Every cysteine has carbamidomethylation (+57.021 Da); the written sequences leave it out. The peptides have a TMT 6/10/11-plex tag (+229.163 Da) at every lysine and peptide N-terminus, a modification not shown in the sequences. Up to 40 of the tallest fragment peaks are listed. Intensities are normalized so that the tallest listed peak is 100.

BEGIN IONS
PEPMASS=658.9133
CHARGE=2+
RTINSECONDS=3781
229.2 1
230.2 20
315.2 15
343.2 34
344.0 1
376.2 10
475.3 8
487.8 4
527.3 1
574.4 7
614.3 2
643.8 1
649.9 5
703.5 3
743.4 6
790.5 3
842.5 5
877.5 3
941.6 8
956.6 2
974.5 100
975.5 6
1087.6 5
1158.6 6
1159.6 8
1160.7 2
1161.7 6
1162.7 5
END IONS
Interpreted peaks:
- y7, 974.5
- b1, 343.2
- a1, 315.2
- y1, 376.2
- b7, 941.6
- y2, 475.3
- y3, 574.4
- b5, 743.4
- y7 M+1, 975.5
- b6, 842.5
- p-H2O++, 649.9
- y7++, 487.8
- y5, 790.5
- y4, 703.5
- y6, 877.5
- y7-H2O, 956.6
- b4, 614.3
- b3, 527.3
Best candidate: LPSSEVVK, probability 99%
Mods: only the fixed ones | Chemical formula: C54[13C]8H107N11[15N]2O17 | Theoretical neutral mass: 1315.8117 Da | Share of listed intensity explained: 80% | Cleavages seen: 7 of 7 | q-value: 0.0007 | Species: Homo sapiens | Order not shown by the fragments: none

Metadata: The sample was sourced from Homo sapiens. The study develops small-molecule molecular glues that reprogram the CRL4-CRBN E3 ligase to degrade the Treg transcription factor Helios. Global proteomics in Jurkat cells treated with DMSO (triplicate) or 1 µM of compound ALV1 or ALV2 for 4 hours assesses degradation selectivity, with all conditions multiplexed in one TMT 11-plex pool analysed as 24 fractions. Sample details: run type: fraction series; strain: Jurkat; material: cells; health: T-cell acute lymphoblastic leukemia cell line; time: 4 hours; tmt channels: vehicle (DMSO) x3, ALV1 1 µM, ALV2 1 µM; fraction: 5. Protease for the digest: trypsin. The measurements used Orbitrap Fusion Lumos as the mass spectrometer and CID for fragmentation. Fragments were measured at unit resolution, so match them within 0.5 m/z.